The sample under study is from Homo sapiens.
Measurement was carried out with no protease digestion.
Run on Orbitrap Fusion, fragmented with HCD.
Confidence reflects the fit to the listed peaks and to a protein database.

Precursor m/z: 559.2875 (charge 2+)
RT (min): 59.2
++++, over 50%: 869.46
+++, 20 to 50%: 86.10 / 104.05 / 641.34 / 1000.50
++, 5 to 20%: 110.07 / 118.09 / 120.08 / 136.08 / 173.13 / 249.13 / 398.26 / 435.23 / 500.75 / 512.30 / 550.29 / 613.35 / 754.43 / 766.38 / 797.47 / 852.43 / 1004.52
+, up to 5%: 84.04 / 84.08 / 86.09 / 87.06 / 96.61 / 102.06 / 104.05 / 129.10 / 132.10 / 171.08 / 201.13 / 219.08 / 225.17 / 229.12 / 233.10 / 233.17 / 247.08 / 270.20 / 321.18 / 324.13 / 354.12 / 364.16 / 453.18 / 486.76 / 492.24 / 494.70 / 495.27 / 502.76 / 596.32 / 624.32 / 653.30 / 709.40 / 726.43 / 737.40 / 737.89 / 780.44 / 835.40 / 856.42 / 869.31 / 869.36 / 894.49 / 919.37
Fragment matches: 118.09: y1, 249.13: y2, 364.16: y3, 270.20: b2, 398.26: b3, 512.30: b4, 641.34: b5, 321.18: b5++, 754.43: b6, 869.46: b7, 435.23: b7++, 1000.50: b8, 500.75: b8++, 495.27: b4-NH3, 624.32: b5-NH3, 737.40: b6-NH3, 852.43: b7-NH3, 492.24: b8-NH3++, 613.35: a5, 726.43: a6, 550.29: precursor-H2O++, 201.13: int. LD-CO, 219.08: int. DM-CO, 229.12: int. LD, 247.08: int. DM, 84.04: imm(E-H2O), 86.10: imm(L/I), 87.06: imm(N), 102.06: imm(E), 104.05: imm(M)
Assignment: RLQNELDMV [99%]
Calculated mass: 1116.5597 Da; Cleavages seen: 7 of 8